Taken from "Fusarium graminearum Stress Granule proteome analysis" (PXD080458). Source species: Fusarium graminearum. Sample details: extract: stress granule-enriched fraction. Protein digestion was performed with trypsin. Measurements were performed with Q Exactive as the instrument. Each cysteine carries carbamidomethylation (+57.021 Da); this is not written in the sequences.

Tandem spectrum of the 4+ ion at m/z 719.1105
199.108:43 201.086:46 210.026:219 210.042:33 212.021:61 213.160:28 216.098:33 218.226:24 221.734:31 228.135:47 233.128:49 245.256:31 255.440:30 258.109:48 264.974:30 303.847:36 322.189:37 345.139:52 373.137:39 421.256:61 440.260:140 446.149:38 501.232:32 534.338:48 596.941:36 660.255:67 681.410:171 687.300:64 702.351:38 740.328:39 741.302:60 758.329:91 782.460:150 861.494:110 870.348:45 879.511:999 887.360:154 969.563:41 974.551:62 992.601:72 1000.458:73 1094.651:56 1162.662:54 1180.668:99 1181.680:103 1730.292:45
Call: INSDEQAELSQEYSVSTLPTFLVFR (very high)
Mods: none | Calculated mass: 2872.4131 Da | Share of listed intensity explained: 75% | Cleavages seen: 13 of 24 | From protein: Thioredoxin (FUG_LOCUS257801, A0A2H3GE70) | Location: 61-85 | Protein's organism: Gibberella zeae | Precursor neutral mass: 2872.413 Da
Assigned peaks: y7 at 879.51, y5 at 681.41, b8 at 887.36, y6 at 782.46, y7²⁺ at 440.26, y7-H2O at 861.49, y10 13C at 1181.68, y10 at 1180.67, b7 at 758.33, b9 at 1000.46, y8 at 992.60, b6 at 687.30, y3 at 421.26, b7-NH3 at 741.30, y10-H2O at 1162.66, internal-SQE at 345.14, y4 at 534.34, internal-EQ at 258.11, b2 at 228.14, internal-AE at 201.09, b8-NH3 at 870.35, internal-PT at 199.11, b7-H2O at 740.33, internal-DEQ at 373.14, y2 at 322.19, internal-SQ at 216.10, internal-LV at 213.16